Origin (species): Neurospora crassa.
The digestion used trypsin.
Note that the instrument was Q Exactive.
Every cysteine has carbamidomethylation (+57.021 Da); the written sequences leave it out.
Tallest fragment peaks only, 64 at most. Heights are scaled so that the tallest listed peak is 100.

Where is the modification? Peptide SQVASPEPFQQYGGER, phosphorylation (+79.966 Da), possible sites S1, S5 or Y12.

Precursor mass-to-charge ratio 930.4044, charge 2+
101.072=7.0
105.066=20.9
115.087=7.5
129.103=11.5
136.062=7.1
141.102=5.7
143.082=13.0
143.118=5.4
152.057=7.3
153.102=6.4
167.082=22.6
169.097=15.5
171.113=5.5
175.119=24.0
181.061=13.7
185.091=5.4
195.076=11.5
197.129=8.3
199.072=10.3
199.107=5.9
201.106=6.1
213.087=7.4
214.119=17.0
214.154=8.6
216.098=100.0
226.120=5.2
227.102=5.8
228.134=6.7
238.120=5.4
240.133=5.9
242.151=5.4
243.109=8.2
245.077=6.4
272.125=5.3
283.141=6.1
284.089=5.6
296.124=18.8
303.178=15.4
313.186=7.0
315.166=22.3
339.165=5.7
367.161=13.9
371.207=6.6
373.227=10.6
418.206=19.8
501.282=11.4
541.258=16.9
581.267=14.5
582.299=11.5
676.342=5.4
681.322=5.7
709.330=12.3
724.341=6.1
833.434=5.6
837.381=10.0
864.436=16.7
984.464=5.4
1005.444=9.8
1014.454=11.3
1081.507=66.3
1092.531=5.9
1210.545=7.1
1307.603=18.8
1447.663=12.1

The position is S5, as in SQVAS[+79.9663]PEPFQQYGGER. Modification at S5 explains b2+ at 216.098 and b3+ at 315.166; modification at S1 does not. Fits S5, not Y12: y9++ at 541.258, y9+ at 1081.507 and y11+ at 1307.603.

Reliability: confident, 99%
Peak identities: 101.072 Imm-Q, 143.118 internal VA-CO, 171.113 internal VA, 175.119 y1+, 199.072 b2-NH3+, 199.107 internal PE-CO, 216.098 b2+, 227.102 internal PE, 228.134 internal QV, 315.166 b3+, 418.206 y4+, 541.258 y9++, 581.267 y5+, 681.322 b7-H3PO4+, 709.330 y6+, 724.341 y13-H3PO4++, 837.381 y7+, 984.464 y8+, 1081.507 y9+, 1210.545 y10+, 1307.603 y11+, 1447.663 y13-H3PO4+